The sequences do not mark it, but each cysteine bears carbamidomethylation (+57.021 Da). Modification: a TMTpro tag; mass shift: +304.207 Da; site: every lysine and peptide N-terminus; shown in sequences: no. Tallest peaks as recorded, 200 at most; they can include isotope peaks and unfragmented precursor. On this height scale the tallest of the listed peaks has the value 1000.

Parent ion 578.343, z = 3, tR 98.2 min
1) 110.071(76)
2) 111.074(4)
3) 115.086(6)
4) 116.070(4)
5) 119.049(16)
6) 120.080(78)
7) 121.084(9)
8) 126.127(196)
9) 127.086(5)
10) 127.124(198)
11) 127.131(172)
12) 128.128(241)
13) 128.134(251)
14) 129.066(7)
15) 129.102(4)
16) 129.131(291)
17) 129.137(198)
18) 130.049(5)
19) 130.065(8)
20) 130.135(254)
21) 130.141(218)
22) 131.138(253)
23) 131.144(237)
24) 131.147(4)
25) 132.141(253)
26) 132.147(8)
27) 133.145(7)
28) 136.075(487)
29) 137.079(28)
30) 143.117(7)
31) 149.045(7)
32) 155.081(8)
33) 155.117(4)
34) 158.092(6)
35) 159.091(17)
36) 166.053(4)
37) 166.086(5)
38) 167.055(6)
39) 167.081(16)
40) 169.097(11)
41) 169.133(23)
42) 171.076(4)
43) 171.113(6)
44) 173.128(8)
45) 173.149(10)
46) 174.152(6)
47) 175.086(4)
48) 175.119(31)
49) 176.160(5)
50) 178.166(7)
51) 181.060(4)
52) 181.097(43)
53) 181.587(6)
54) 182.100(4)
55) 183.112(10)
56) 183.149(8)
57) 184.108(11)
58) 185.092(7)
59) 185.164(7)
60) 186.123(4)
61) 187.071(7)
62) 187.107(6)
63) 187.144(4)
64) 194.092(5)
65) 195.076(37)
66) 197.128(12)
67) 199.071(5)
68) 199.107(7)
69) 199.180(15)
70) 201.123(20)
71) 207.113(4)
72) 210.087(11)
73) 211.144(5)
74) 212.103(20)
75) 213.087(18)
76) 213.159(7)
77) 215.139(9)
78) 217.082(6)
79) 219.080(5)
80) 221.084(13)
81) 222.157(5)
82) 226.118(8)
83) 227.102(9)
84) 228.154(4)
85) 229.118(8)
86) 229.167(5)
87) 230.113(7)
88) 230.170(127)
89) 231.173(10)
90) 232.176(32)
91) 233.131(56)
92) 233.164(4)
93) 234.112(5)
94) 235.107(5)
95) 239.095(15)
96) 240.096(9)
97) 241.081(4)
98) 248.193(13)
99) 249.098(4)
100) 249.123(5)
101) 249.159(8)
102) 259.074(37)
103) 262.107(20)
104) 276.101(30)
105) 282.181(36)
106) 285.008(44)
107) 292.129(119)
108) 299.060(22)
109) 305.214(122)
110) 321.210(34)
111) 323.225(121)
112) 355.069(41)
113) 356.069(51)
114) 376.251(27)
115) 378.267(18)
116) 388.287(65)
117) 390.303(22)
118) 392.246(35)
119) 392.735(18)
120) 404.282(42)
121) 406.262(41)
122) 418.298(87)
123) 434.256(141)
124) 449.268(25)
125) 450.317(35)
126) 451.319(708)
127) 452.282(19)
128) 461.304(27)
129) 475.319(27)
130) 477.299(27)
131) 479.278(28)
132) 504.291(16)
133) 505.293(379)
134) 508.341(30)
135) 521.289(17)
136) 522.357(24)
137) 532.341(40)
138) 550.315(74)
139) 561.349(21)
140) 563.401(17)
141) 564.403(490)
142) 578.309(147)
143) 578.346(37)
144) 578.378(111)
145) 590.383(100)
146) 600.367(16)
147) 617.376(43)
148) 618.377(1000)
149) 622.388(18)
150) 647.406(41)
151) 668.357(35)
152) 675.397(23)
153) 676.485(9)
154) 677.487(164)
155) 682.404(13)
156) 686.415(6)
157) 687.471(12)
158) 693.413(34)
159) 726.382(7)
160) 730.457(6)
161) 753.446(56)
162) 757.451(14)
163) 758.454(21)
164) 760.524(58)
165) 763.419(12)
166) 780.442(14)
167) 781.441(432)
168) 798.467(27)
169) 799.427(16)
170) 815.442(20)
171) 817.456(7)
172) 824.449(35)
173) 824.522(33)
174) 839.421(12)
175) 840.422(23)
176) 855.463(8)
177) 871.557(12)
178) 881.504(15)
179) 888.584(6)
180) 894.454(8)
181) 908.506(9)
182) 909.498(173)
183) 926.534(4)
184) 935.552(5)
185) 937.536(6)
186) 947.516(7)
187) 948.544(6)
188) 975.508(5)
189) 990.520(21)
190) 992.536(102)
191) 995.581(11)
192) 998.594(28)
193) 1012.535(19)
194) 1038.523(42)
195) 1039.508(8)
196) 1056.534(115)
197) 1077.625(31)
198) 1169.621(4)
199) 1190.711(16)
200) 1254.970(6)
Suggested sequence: EALYQM[Oxidation]LLK
Confidence: 99%
Molecular formula: C67[13C]14H135N13[15N]4O21S | Theoretical neutral mass: 1732.0090 Da | Explained intensity: 71% | Bond coverage: 8 of 8 | From protein: Tumor necrosis factor receptor superfamily member 10B (Tnfrsf10b, Q9QZM4)
Peak labels:
* 126.13 = tag reporter
* 127.12 = tag reporter
* 127.13 = tag reporter
* 128.13 = tag reporter
* 128.13 = tag reporter
* 129.13 = tag reporter
* 129.14 = tag reporter
* 130.14 = tag reporter
* 130.14 = tag reporter
* 131.14 = tag reporter
* 131.14 = tag reporter
* 131.15 = tag reporter
* 132.14 = tag reporter
* 132.15 = tag reporter
* 133.15 = tag reporter
* 136.08 = imm. Y
* 137.08 = imm. Y 13C
* 276.10 = internal QM[Oxidation]
* 292.13 = internal YQ
* 305.21 = cleaved tag
* 406.26 = a1
* 434.26 = b1
* 451.32 = y1
* 477.30 = a2
* 505.29 = b2
* 564.40 = y2
* 578.35 = parent 3+
* 590.38 = a3
* 600.37 = b3-H2O
* 618.38 = b3
* 677.49 = y3
* 753.45 = a4
* 760.52 = y4-CH4SO
* 781.44 = b4
* 824.52 = y4
* 881.50 = a5
* 888.58 = y5-CH4SO
* 909.50 = b5
* 935.55 = y5-NH3
* 992.54 = b6-CH4SO
* 1038.52 = b6-H2O
* 1039.51 = b6-NH3
* 1056.53 = b6
* 1169.62 = b7

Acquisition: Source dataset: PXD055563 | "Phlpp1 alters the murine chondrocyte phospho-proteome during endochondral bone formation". The sample was taken from Mus musculus. The sample: material: chondrocytes; extract: total protein (unenriched); fraction: 01. Cleavage enzyme: trypsin. For these measurements the instrument was Orbitrap Fusion Lumos.